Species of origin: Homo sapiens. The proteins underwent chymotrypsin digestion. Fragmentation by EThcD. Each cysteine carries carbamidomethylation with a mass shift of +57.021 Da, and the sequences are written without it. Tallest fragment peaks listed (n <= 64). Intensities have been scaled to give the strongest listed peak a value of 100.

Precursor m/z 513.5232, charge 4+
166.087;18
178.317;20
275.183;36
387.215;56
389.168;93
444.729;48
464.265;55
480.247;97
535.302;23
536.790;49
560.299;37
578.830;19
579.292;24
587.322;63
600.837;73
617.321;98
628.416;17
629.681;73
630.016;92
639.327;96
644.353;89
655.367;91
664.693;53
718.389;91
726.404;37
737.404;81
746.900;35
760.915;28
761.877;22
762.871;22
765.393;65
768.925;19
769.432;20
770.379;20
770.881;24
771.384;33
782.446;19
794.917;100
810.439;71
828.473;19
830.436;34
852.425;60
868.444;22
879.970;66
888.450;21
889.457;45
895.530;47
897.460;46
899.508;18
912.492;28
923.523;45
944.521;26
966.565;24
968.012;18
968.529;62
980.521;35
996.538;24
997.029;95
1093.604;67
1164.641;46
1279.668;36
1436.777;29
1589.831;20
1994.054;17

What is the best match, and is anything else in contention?
TRMPGGRDALKSSVDAVKY (99%)

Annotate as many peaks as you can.
c2 275.183, c7^2+ 387.215, int SSVD 389.168, c8^2+ 444.729, z4 464.265, c9^2+ 480.247, c10^2+ 536.790, c5 560.299, z5 579.292, c11^2+ 600.837, c6 617.321, c18^3+ 629.681, c18^3+ isotope 630.016, c12^2+ 644.353, z13^2+ 718.389, y13^2+ 726.404, c14^2+ 737.404, z14^2+ 746.900, z7 765.393, c15^2+ 794.917, c16^2+ 830.436, z8 852.425, y8 868.444, c17^2+ 879.970, c8 888.450, z17^2+ 889.457, y17^2+ 897.460, z9 980.521, y9 996.538, z10 1093.604, z11 1164.641, z12 1279.668, z13+1 1436.777

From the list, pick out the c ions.
c2, c5, c6, c7, c8, c9, c10, c11, c12, c14, c15, c16, c17 and c18.

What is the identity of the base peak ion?
m/z 794.917 is labelled c15^2+, which refers to the first 15 residues (TRMPGGRDALKSSVD), charge 2+.

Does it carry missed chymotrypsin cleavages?
Total missed: 1 (after L10).